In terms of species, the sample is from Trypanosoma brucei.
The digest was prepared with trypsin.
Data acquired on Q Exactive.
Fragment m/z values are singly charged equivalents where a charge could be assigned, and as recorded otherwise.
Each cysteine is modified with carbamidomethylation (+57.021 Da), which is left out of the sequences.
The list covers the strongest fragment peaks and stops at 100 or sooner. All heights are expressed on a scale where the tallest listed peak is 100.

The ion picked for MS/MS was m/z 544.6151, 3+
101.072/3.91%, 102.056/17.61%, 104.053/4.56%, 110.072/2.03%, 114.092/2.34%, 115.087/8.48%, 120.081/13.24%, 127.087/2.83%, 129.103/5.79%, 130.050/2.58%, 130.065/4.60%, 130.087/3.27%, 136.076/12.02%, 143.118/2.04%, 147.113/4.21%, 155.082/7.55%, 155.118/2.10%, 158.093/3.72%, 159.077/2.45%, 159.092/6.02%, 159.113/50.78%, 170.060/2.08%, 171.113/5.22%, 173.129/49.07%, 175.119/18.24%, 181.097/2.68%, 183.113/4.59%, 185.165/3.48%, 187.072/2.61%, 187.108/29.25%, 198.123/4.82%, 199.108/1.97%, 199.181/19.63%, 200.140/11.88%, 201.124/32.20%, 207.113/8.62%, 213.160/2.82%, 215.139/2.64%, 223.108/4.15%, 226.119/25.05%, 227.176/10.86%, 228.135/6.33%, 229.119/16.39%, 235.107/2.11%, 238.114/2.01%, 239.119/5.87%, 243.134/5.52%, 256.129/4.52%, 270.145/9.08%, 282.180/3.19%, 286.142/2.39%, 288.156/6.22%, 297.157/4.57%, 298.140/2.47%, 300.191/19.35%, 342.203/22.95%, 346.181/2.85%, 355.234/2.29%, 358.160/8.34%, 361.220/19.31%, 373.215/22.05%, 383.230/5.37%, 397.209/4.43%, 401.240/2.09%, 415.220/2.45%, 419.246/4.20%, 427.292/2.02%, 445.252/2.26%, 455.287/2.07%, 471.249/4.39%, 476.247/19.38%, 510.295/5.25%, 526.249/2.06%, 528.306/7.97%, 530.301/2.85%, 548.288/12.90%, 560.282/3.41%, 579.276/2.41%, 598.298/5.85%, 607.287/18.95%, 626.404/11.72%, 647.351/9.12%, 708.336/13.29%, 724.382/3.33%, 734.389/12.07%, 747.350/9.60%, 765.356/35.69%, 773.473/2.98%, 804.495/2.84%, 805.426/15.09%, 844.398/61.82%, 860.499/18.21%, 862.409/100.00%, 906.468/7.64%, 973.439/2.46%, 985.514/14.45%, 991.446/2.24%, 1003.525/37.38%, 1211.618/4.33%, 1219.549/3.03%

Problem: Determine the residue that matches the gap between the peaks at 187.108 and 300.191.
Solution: Peak-to-peak difference 113.083; matches leucine or isoleucine (L/I), residue mass 113.084.

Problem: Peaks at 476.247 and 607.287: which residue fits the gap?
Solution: Here the gap is 131.040, a match for methionine (M) with its residue mass of 131.040.

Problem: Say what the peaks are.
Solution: {"175.119": "y1 +R", "361.220": "y3 +SV", "476.247": "y4 +D", "607.287": "y5 +M", "708.336": "y6 +T", "765.356": "y7 +G", "862.409": "y8 +P", "991.446": "y9 +E", "187.108": "b2 +SV", "300.191": "b3 +L", "528.306": "b5 +ID", "158.093": "y1-NH3", "747.350": "y7-H2O", "844.398": "y8-H2O", "973.439": "y9-H2O", "282.180": "b3-H2O", "510.295": "b5-H2O", "159.113": "a2", "127.087": "int(PG-CO)", "155.082": "int(PG)", "159.077": "int(GT)", "185.165": "int(VL-CO)", "199.181": "int(LI-CO)", "201.124": "int(ID-CO)", "213.160": "int(VL)", "215.139": "int(LE-CO)", "227.176": "int(LI)", "229.119": "int(ID)", "243.134": "int(LE)", "256.129": "int(PGT)", "342.203": "int(LID)", "358.160": "int(DLE)", "397.209": "int(LEPG)", "455.287": "int(LIDL)", "471.249": "int(IDLE)", "102.056": "immonium E", "104.053": "immonium M"}

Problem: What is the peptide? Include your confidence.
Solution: SVLIDLEPGTMDSVR, high

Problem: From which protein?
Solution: Tubulin beta chain (TB927.1.2330, Q4GYY6), residues 63 to 77.

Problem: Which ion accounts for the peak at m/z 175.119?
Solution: The peak at m/z 175.119 is the ion y1, which here means the last residue (R), charge 1+.